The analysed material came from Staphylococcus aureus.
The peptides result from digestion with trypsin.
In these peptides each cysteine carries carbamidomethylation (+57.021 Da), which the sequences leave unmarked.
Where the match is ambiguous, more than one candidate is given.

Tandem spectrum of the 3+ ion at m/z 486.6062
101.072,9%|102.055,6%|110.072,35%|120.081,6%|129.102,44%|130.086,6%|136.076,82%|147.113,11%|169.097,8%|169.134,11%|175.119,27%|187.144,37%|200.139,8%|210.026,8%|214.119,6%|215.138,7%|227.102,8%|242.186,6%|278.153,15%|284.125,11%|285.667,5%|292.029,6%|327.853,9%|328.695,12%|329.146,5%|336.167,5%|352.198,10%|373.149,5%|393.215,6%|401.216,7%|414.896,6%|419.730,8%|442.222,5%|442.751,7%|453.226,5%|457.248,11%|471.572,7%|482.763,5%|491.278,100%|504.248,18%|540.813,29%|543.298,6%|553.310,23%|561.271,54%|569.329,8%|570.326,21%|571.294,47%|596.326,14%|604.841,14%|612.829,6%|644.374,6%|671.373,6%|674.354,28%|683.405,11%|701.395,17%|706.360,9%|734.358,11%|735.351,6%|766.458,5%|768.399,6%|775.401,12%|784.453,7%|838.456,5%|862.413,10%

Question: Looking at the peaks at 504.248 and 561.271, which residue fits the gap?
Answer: The peaks are 57.023 apart, matching glycine (G) with residue mass 57.021.

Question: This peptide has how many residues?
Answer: 13 residues in total.

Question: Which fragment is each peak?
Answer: {"y1": 147.113, "y2": 278.153, "y4": 504.248, "y5": 561.271, "y6": 674.354, "y7": 775.401, "b2": 242.186, "b5": 570.326, "b5^2": 285.667, "b6": 683.405, "b7": 784.453, "y1-H2O": 129.102, "y1-NH3": 130.086, "int. GPE": 284.125, "int. NVD": 329.146, "imm(E)": 102.055}

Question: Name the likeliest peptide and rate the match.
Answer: LKNVDITLGPEMK
Probability correct: 99%

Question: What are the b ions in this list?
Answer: b2, b5, b6 and b7.